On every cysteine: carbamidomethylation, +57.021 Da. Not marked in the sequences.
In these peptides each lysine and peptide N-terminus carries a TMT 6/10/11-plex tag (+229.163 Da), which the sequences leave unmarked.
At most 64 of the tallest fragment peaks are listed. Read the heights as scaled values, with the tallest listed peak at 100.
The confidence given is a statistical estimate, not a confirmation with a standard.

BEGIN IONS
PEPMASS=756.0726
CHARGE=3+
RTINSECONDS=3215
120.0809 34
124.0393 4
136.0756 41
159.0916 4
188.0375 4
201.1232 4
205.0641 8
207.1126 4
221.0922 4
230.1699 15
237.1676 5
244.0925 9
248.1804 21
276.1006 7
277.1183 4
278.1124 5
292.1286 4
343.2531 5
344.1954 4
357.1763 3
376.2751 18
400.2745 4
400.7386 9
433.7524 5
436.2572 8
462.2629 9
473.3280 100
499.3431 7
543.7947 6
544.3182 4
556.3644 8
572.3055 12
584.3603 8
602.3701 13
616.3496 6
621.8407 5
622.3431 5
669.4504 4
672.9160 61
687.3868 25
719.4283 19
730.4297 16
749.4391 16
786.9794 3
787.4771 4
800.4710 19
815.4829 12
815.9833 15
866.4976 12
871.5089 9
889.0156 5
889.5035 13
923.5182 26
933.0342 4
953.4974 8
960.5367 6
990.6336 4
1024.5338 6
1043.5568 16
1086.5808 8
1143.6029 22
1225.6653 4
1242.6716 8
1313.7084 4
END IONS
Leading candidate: GLVGYFGYGVAGM(+15.99)FEPK (high, 99%)
Modifications: oxidation on M13
Explained intensity: 56%
Backbone bonds with an ion: 14 of 16
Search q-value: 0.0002
Taxon: Oceanidesulfovibrio marinus
Observed mass: 2265.196 Da
Marked peaks: 376.28 = y1, 473.33 = y2, 237.17 = y2(2+), 602.37 = y3, 749.44 = y4, 953.50 = y6, 1024.53 = y7, 400.27 = b2, 499.34 = b3, 556.36 = b4, 719.43 = b5, 866.50 = b6, 923.52 = b7, 1086.58 = b8, 1143.60 = b9, 1242.67 = b10, 1313.71 = b11, 584.36 = y3-H2O, 889.50 = y6-CH4SO, 960.54 = y7-CH4SO, 205.06 = int(GM(+15.99)), 221.09 = int(GY), 276.10 = int(AGM(+15.99)), 277.12 = int(FE), 278.11 = int(GYG), 120.08 = Imm-F, 136.08 = Imm-Y, 230.17 = intact tag

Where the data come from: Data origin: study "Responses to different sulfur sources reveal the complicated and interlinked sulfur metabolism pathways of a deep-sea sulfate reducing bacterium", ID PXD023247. The sample was taken from Oceanidesulfovibrio marinus. The sample: run type: fraction series; strain: CS1; material: cells. The digesting enzyme was trypsin. The instrument in this experiment was Q Exactive Plus; ions were fragmented by HCD.